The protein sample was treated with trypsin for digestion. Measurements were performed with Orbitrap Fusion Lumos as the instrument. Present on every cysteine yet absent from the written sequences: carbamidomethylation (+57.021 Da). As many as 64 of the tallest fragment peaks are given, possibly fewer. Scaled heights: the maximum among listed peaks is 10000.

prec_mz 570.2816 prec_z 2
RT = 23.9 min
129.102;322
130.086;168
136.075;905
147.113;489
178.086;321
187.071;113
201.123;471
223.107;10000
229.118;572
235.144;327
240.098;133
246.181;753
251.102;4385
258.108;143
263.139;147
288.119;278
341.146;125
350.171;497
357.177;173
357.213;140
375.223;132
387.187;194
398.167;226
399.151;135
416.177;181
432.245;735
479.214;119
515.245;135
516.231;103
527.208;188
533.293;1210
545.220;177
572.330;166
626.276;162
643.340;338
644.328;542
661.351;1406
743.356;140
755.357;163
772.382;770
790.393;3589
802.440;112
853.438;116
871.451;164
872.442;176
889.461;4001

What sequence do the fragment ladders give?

The precursor ion at m/z 570.2816 carries charge 2+, so its neutral mass is 1138.549 Da.

y ladder as read from the C-terminus, with water plus a proton (19.018) as the base:
y1 147.113: +128.095 = K
y2 246.181: +99.068 = V
y3 375.223: +129.042 = E
y4 432.245: +57.022 = G
y5 533.293: +101.048 = T
y6 661.351: +128.058 = Q
y7 790.393: +129.042 = E
y8 889.461: +99.068 = V
From the end of the y ladder to the whole peptide (MH+): 250.09 = a mass that would fit S + Y

b-ion ladder, read starting at the N-terminus, from a single proton (1.007):
b2 251.102: +250.095 = a mass that would fit S + Y
b3 350.171: +99.069 = V
b4 479.214: +129.043 = E

Together the steps give [250.095 Da]VEQTGEVK, with each open stretch written as its mass.

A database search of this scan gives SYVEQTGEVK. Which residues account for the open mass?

250.095: SY, 250.095 by calculation
Whole peptide: calculated 1138.551 Da, measured 1138.549.

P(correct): 99%
Peak annotations: 129.10 [y1-H2O] | 130.09 [y1-NH3] | 136.08 [immonium Y] | 147.11 [y1] | 187.07 [GE internal] | 201.12 [VE-CO internal] | 223.11 [a2] | 229.12 [VE internal] | 235.14 [YV-CO internal] | 240.10 [EQ-H2O internal] | 246.18 [y2] | 251.10 [b2] | 258.11 [EQ internal] | 263.14 [YV internal] | 288.12 [TGE internal] | 350.17 [b3] | 357.18 [VEQ internal] | 357.21 [y3-H2O] | 375.22 [y3] | 387.19 [y7-NH3(2+)] | 416.18 [EQTG internal] | 432.25 [y4] | 479.21 [b4] | 533.29 [y5] | 643.34 [y6-H2O] | 644.33 [y6-NH3] | 661.35 [y6] | 772.38 [y7-H2O] | 790.39 [y7] | 871.45 [y8-H2O] | 872.44 [y8-NH3] | 889.46 [y8]